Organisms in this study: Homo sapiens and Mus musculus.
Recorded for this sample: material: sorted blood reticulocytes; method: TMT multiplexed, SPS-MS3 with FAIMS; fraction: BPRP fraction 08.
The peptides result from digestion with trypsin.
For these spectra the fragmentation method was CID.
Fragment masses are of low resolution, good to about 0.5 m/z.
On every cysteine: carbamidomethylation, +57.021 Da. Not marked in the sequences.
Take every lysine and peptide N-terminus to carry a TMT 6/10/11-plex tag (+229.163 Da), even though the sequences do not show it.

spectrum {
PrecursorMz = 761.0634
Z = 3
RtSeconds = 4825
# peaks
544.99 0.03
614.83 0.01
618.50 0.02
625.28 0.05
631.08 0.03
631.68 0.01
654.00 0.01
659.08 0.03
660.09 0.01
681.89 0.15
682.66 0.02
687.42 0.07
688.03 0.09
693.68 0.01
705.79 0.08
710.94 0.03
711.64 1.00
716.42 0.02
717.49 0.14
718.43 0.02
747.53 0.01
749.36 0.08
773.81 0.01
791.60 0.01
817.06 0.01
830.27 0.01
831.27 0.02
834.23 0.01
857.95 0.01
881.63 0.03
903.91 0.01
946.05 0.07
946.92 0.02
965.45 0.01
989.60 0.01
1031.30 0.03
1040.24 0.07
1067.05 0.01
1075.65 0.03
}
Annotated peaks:
ion	m/z
b5	749.36
b8++	544.99
b10++	659.08
b11++	716.42
b13++	831.27
b14++	881.63
b15++	946.05
b17++	1040.24
b18++	1075.65
Assignment: EVPGHILLDIDNDTESTAL
Confidence in the match: 99%
PTMs: only the fixed ones
Chemical formula: C96[13C]4H162N23[15N]O36
Precursor error: -0.2 ppm
Explained intensity: 17%
Bond coverage: 9 of 18
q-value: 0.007
Source protein: Rho GTPase-activating protein 17 (Arhgap17, Q3UIA2)
Measured neutral mass: 2280.168 Da